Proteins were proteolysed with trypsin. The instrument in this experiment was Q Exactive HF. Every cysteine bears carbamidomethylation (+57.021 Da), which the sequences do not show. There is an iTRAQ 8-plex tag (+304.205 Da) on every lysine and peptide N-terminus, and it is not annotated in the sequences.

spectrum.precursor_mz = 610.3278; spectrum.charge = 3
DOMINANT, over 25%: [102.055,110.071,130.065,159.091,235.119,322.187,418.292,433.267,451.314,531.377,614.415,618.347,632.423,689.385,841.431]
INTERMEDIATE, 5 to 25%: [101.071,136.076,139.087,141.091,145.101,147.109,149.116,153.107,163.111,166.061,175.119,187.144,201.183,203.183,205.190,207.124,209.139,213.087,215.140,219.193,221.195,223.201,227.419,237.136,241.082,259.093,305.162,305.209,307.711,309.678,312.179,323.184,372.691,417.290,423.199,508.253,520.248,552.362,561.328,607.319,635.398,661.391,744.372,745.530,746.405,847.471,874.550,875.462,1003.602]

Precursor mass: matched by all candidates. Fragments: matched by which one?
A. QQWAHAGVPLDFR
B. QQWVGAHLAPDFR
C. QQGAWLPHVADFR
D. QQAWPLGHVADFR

Option C: QQGAWLPHVADFR.

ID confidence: near certain, 99%
Ion assignments: 101.071 imm. Q, 110.071 imm. H, 159.091 imm. W, 175.119 y1, 305.162 y2-NH3, 305.209 tag ion, 322.187 y2, 372.691 y6²⁺, 423.199 int HVAD, 433.267 b1, 508.253 y4, 520.248 int PHVAD, 561.328 b2, 607.319 y5, 618.347 b3, 661.391 a4, 689.385 b4, 744.372 y6, 841.431 y7, 847.471 a5, 875.462 b5